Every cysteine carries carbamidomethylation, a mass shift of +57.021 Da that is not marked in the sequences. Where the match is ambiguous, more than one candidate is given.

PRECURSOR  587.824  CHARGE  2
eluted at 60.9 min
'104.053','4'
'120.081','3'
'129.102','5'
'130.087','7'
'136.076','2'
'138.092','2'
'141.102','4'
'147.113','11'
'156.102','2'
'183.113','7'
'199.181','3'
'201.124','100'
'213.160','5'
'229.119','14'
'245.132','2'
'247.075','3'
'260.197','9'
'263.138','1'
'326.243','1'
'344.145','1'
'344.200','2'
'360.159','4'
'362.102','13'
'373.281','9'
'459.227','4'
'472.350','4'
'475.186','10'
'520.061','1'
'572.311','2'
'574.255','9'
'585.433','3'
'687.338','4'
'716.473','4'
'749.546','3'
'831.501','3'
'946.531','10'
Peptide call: DLDDMLVLIK (0.99)
Formula: C52H91N11O17S | Share of listed intensity explained: 84% | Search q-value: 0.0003 | Measured neutral mass: 1173.633 Da | Order not shown by the fragments: D1-L2
Peak identities: 104.05 M immonium | 129.10 y1-H2O | 130.09 y1-NH3 | 147.11 y1 | 201.12 a2 | 213.16 LV internal | 229.12 b2 | 245.13 ML internal | 247.08 DM internal | 260.20 y2 | 326.24 LVL internal | 344.15 b3 | 344.20 MLV internal | 360.16 DML internal | 362.10 DDM internal | 373.28 y3 | 459.23 DMLV internal | 472.35 y4 | 475.19 LDDM internal | 585.43 y5 | 716.47 y6 | 831.50 y7 | 946.53 y8

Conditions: The sample was sourced from Macrostomum lignano. Experimental condition: strain: DV1; material: tail tissue; extract: deglycosylated. Proteolysis was carried out with trypsin. MS instrument: Q Exactive | fragmentation: HCD.